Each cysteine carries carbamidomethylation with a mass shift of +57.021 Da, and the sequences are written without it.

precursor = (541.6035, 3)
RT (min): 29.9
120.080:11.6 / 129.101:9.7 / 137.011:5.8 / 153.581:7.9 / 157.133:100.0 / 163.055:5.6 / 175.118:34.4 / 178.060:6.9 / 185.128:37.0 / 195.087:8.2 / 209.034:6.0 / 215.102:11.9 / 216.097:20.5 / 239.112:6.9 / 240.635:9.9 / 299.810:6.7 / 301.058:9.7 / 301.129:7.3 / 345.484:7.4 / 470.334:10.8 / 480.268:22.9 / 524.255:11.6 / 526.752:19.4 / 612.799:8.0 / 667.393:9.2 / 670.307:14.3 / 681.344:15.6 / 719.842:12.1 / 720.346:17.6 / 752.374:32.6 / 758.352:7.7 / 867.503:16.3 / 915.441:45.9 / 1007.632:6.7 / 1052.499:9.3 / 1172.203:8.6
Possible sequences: {"AIVDATHYASNPAHR": "99%"}
Calculated monoisotopic mass: 1621.7961 Da
Bonds covered: 9 of 14
Source protein: Putative nitrate ABC transporter, nitrate binding protein NrtA (NITMOv2_1271, A0A0K2GA00)
Protein's organism: Nitrospira moscoviensis
Order taken from the database: A1-I2, A5-T6, S10-N11, P12-H14
Fragment matches:
ion	m/z
a2	157.133
y8	915.441
b2	185.128
y1	175.118
y7	752.374
y4	480.268
y9 2+	526.752
y13 2+ isotope	720.346
y6	681.344
y12 2+	670.307
y13 2+	719.842
int(VD)	215.102
y4 2+	240.635
y9	1052.499
y11 2+	612.799
int(HY)	301.129
int(TH)	239.112

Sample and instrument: Species of origin: Nitrospira moscoviensis. Experimental condition: run type: fraction series; strain: M-1; genome: NZ_CP011801.1; material: cells; medium: NOB mineral salts medium with nitrite; setting: membrane bioreactor, steady state; extract: soluble protein fraction, high pH reversed-phase fractionated; fraction: high pH fraction 8. Protease used: trypsin. Analysis was carried out on Q Exactive.